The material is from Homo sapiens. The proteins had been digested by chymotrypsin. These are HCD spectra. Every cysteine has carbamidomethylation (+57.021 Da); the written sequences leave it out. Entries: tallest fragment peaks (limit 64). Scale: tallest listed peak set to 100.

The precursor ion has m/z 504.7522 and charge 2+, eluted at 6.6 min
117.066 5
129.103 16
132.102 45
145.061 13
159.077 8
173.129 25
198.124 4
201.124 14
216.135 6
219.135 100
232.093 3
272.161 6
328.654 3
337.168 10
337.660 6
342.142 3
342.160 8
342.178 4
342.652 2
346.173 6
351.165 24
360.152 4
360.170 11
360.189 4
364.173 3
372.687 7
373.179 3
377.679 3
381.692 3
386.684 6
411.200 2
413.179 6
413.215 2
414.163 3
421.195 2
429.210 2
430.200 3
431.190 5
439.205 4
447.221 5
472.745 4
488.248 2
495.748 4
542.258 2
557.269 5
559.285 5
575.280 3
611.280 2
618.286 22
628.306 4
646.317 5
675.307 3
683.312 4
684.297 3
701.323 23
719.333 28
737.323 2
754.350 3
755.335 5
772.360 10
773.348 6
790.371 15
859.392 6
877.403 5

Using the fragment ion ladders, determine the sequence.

The precursor ion (m/z 504.7522, charge 2+) has a neutral mass of 1007.490 Da.

b series, read from the N-terminus, beginning at a proton (1.007):
b2 145.061: +144.054 = a gap, perhaps G + S
b3 232.093: +87.032 = S
b4 360.189: +128.096 = K
b5 447.221: +87.032 = S
b7 618.286: +171.065 = a gap, perhaps G + N
b8 719.333: +101.047 = T
b9 790.371: +71.038 = A
b10 877.403: +87.032 = S
MH+ less water exceeds the last b ion by 113.08, corresponding to L/I

Result: (144.054 Da)SKS(171.065 Da)TASL, incomplete where a mass is shown. I and L are not distinguished.

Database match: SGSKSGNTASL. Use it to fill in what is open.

SG accounts for the 144.054 gap (calc. 144.053).
GN accounts for the 171.065 gap (calc. 171.064).
The whole peptide comes to 1007.488 Da, against 1007.490 measured.

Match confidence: very strong
Matched peaks: 132.102 (y1), 219.135 (y2), 145.061 (b2), 232.093 (b3), 360.189 (b4), 447.221 (b5), 618.286 (b7), 719.333 (b8), 360.170 (b8^2+), 790.371 (b9), 877.403 (b10), 439.205 (b10^2+), 201.124 (y2-H2O), 272.161 (y3-H2O), 342.178 (b4-H2O), 429.210 (b5-H2O), 701.323 (b8-H2O), 351.165 (b8-H2O^2+), 772.360 (b9-H2O), 773.348 (b9-NH3), 386.684 (b9-H2O^2+), 859.392 (b10-H2O), 117.066 (a2), 495.748 (precursor-H2O^2+), 159.077 (internal-AS), 198.124 (internal-SK-H2O), 216.135 (internal-SK), 360.152 (internal-SGNT)